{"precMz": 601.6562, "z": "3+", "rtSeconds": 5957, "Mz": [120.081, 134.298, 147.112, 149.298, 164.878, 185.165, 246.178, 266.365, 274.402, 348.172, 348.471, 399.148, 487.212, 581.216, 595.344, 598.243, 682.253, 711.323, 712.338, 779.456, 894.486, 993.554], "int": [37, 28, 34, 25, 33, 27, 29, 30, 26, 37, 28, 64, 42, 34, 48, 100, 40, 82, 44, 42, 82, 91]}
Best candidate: PDADAQLVVDALTTFVK
Probability correct: 0.99
Other possibilities: none in contention
Modified residues: none
Precursor mass error: +0.3 ppm
Matched intensity: 64%
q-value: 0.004
Source protein: Uncharacterized protein (MARPO_0112s0050, A0A2R6WC40)
Protein's organism: Marchantia polymorpha
Ion assignments:
- 147.112: y(1)
- 246.178: y(2)
- 595.344: y(5)
- 779.456: y(7)
- 894.486: y(8)
- 993.554: y(9)
- 399.148: b(4)
- 598.243: b(6)
- 711.323: b(7)
- 581.216: b(6)-NH3
- 120.081: imm. F

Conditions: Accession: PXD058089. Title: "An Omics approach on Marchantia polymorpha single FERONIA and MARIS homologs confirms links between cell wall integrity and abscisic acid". Source species: Marchantia polymorpha. Experimental condition: run type: fraction series; material: thallus with rhizoids; pooled conditions: Tak-1, Tak-2, Mpfer-1, Mpmri-1; extract: strong cation exchange fractionation; fraction: SCX fraction 5. Digested with trypsin. Spectra were recorded on Q Exactive Plus using HCD fragmentation.